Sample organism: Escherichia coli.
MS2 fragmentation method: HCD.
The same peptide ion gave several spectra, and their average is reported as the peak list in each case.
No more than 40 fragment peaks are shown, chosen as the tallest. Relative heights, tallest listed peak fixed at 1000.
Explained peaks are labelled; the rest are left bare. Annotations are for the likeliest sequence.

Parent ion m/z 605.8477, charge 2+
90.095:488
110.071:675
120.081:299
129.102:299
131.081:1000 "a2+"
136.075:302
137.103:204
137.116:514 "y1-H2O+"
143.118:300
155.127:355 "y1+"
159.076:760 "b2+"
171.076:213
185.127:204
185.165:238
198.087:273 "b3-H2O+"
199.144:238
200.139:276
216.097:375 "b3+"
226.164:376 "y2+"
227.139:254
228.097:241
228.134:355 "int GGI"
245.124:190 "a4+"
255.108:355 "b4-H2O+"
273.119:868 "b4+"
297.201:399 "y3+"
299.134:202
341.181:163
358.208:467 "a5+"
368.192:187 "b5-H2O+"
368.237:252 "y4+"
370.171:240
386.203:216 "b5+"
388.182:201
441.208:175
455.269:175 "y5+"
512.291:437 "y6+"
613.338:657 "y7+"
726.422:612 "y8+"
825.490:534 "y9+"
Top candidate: SAGGIVLTGSAAAK(+8.01) (very high, 99%)
Modified residues: a heavy SILAC label on K14; Formula: C45[13C]6H91N13[15N]2O18; Calculated mass: 1209.6809 Da; Matched intensity: 64%; Protein: Co-chaperonin GroES (groES, P0A6F9); Protein positions: 21-34; Taxon: Escherichia coli